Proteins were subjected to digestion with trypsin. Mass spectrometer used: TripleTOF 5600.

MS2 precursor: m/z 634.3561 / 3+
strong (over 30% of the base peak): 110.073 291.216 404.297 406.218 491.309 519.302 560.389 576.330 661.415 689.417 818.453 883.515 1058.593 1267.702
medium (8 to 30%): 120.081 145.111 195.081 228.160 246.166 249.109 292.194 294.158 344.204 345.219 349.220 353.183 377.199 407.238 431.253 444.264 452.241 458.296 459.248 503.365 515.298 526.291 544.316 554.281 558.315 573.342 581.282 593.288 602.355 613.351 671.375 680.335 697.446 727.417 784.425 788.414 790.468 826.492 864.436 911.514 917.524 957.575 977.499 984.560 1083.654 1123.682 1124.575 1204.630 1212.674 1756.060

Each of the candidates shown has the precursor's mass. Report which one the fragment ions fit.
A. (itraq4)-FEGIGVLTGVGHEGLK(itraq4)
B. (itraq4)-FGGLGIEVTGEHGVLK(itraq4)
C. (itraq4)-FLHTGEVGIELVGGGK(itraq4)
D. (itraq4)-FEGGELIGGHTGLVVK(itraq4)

B.

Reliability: very strong
What each peak is: {"immonium H": 110.073, "immonium F": 120.081, "whole tag": 145.111, "y1": 291.216, "HGV internal": 294.158, "y2": 404.297, "b3": 406.218, "HGVL internal": 407.238, "a4": 491.309, "y3": 503.365, "b4": 519.302, "b5-H2O": 558.315, "y4": 560.389, "b5": 576.330, "a6": 661.415, "b6": 689.417, "y5": 697.446, "b7": 818.453, "y6": 826.492, "y7": 883.515, "b8": 917.524, "y8": 984.560, "b11": 1204.630, "y10": 1212.674}